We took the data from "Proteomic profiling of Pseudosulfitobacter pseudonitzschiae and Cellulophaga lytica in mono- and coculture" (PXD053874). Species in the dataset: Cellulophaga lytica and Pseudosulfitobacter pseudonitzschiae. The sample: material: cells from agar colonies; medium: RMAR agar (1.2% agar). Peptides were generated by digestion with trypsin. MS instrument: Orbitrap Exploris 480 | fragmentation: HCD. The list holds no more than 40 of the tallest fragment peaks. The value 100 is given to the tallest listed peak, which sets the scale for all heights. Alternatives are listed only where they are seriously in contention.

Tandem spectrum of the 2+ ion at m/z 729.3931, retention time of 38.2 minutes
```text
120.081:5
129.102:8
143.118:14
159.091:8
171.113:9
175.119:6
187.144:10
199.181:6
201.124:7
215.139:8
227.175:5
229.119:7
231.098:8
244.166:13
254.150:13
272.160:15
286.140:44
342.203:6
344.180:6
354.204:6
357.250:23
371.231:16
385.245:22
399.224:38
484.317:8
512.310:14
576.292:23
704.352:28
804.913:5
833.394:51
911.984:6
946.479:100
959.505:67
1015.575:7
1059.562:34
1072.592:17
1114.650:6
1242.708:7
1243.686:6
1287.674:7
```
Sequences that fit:
1) GIDLILEQGMNVR | very strong
Elemental formula: C62H108N18O20S
Calculated monoisotopic mass: 1456.7708 Da
Explained intensity: 61%
Cleavages seen: 8 of 12
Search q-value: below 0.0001
From protein: DNA primase (dnaG, F0RDR3)
Protein's organism: Cellulophaga lytica
Observed mass: 1456.772 Da
Assigned peaks:
143.118 → a(2)
171.113 → b(2)
175.119 → y(1)
199.181 → int. LI-CO
201.124 → int. ID-CO
227.175 → int. LI
229.119 → int. ID
286.140 → b(3)
342.203 → int. IDL
371.231 → a(4)
399.224 → b(4)
484.317 → a(5)
512.310 → b(5)
576.292 → y(5)
704.352 → y(6)
833.394 → y(7)
946.479 → y(8)
1059.562 → y(9)
1287.674 → y(11)